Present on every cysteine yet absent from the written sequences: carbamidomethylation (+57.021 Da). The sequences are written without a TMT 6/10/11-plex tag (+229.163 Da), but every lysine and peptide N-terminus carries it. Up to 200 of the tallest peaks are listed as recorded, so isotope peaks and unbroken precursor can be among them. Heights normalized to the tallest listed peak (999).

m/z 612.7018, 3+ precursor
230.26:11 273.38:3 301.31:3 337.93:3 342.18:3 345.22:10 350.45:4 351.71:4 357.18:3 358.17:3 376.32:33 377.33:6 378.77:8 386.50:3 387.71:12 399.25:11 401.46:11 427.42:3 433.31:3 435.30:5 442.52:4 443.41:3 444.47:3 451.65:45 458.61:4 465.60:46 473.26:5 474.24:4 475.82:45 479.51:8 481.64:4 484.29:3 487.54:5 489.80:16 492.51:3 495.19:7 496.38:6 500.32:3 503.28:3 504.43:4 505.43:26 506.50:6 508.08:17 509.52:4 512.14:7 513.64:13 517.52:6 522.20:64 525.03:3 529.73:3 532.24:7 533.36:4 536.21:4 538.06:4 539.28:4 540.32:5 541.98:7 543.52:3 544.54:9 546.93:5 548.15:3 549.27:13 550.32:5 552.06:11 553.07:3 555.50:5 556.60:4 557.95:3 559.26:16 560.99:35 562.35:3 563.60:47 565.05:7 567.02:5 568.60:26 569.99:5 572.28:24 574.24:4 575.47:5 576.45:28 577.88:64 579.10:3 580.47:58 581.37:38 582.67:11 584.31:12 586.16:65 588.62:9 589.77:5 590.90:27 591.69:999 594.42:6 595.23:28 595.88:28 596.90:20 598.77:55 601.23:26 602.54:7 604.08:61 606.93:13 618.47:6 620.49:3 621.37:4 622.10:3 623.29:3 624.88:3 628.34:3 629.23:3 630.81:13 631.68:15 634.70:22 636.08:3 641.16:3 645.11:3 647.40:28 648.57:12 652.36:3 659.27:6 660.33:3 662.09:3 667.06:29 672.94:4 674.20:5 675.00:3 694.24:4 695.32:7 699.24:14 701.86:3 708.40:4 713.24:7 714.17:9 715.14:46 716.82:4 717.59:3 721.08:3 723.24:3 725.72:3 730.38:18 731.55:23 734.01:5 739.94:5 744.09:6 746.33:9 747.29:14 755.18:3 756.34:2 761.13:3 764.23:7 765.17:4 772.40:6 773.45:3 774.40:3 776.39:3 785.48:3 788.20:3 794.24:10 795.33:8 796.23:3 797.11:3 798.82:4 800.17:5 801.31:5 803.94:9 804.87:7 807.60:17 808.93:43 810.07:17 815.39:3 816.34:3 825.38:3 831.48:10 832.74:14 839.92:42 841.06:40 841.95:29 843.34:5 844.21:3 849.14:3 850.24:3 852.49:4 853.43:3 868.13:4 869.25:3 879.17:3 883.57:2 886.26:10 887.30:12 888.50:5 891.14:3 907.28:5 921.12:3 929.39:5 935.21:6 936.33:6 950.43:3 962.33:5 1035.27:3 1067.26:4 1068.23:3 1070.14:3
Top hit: DKVQLM[+15.9949]AAEK (0.90)
Molecular formula: C72[13C]12H145N16[15N]3O23S
Calculated monoisotopic mass: 1835.0795 Da
Matched intensity: 4%
Species: Homo sapiens
Residues whose order the peaks leave open: D1-M6
Fragment annotation:
y(1) 376.32
y(1) iso1 377.33
y(2) 505.43
y(2) iso1 506.50
y(3) 576.45
y(4) 647.40
y(4) iso1 648.57

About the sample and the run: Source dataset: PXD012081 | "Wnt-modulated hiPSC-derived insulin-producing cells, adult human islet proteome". Derived from Homo sapiens. Cells and islets lysed, FASP digestion, TMT 11-plex labelling, offline basic pH reversed-phase fractionation into 12 fractions; nanoLC (Accucore C18, 2.5 h gradient) on Orbitrap Fusion with multi-notch SPS-MS3 quantification. The digest was prepared with trypsin. These are CID spectra acquired on Orbitrap Fusion. Low-resolution MS/MS; allow 0.5 m/z on fragment masses.